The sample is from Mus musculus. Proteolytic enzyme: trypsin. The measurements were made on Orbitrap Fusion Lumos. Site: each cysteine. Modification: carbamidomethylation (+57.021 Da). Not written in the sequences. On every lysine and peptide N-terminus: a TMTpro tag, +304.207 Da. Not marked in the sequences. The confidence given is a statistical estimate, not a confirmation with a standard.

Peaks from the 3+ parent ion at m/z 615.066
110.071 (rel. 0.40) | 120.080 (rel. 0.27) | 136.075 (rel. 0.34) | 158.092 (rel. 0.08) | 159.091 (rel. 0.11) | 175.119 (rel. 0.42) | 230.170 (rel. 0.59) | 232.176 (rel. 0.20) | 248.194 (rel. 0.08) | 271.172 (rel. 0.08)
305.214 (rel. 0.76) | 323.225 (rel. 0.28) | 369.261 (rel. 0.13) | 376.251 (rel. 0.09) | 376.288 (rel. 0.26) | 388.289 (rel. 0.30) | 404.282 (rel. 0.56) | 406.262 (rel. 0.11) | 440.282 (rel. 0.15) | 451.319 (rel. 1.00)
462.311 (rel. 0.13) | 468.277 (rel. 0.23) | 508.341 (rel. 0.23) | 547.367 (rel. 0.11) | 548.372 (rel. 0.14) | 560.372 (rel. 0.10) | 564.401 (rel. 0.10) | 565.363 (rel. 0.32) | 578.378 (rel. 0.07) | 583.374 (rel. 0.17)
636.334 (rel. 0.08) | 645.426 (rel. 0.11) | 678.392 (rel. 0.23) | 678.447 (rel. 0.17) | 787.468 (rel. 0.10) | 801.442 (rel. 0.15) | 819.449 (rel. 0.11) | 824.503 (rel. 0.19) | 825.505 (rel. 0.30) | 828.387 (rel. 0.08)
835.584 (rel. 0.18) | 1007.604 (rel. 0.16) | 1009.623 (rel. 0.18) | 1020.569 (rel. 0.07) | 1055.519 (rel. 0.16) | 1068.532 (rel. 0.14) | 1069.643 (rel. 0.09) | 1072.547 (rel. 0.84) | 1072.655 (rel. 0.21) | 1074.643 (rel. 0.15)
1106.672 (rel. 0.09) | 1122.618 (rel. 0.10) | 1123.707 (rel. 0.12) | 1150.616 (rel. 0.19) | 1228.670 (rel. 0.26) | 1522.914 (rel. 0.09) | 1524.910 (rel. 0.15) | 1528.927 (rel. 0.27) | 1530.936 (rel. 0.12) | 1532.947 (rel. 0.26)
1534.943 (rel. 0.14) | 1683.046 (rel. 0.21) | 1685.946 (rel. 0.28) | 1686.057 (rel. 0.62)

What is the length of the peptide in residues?
A total of 9 residues.

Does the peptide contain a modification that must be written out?
Modifications to report: none.

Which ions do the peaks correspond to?
305.21 -> cleaved tag; 369.26 -> b1²⁺; 451.32 -> y1; 462.31 -> b3²⁺; 508.34 -> y2; 565.36 -> y3; 583.37 -> b5²⁺; 678.45 -> y4; 1007.60 -> y7; 1106.67 -> y8

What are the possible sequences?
{"KVSLELGGK": "confident, 99%"}

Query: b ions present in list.
b1, b3 and b5.